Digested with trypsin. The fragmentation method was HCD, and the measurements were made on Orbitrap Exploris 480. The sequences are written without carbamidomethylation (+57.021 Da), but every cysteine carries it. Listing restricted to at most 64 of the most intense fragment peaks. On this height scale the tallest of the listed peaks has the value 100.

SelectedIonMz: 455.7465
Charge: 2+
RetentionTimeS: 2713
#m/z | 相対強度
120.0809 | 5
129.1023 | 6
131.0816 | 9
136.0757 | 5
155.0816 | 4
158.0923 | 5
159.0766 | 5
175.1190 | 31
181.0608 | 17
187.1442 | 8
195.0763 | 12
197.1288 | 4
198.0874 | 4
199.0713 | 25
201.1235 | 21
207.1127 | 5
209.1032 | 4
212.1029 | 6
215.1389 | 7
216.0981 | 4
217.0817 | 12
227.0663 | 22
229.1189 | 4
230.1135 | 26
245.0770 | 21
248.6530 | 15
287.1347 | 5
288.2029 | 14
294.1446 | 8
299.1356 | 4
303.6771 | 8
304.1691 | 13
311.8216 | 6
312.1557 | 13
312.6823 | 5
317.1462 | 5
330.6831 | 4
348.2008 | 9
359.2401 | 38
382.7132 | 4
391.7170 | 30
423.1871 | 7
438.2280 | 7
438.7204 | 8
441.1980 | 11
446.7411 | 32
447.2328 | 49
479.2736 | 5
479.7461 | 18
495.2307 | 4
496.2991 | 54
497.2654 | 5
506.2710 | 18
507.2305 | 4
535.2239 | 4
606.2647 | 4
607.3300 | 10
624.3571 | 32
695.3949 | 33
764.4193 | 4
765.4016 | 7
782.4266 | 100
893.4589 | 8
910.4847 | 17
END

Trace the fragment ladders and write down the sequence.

Taking the precursor at m/z 455.7465 with its charge of 2+, we get a neutral mass of 909.478 Da.

The y ions, taken from the C-terminus, build up from water plus a proton (19.018):
y1 175.1190: +156.1012 = R
y2 288.2029: +113.0839 = L/I
y3 359.2401: +71.0372 = A
y4 496.2991: +137.0590 = H
y5 624.3571: +128.0580 = Q
y6 695.3949: +71.0378 = A
y7 782.4266: +87.0317 = S
Mass difference, last y ion to MH+: 128.06 = Q

The b series is read from the N-terminus and starts from a proton (1.007):
b2 216.0981: +215.0908 = a gap consistent with N + T, or Q + S
b3 287.1347: +71.0366 = A

The matched peptide reads QSAQHALR and has a calculated mass of 909.478 Da. These steps cannot tell L from I.

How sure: 0.99
Peak identities: 782.4266 y7; 496.2991 y4; 447.2328 p-NH3^2; 359.2401 y3; 695.3949 y6; 446.7411 p-H2O^2; 624.3571 y5; 175.1190 y1; 391.7170 y7^2; 199.0713 b2-NH3; 910.4847 p; 248.6530 y4^2; 288.2029 y2; 304.1691 y5-NH3^2; 607.3300 y5-NH3; 131.0816 int SA-CO; 348.2008 y6^2; 765.4016 y7-NH3; 312.6823 y5^2; 479.2736 y4-NH3; 287.1347 b3; 158.0923 y1-NH3; 159.0766 int SA; 535.2239 b5-NH3; 764.4193 y7-H2O; 209.1032 int HA; 382.7132 y7-H2O^2; 216.0981 b2; 606.2647 b6-NH3; 198.0874 b2-H2O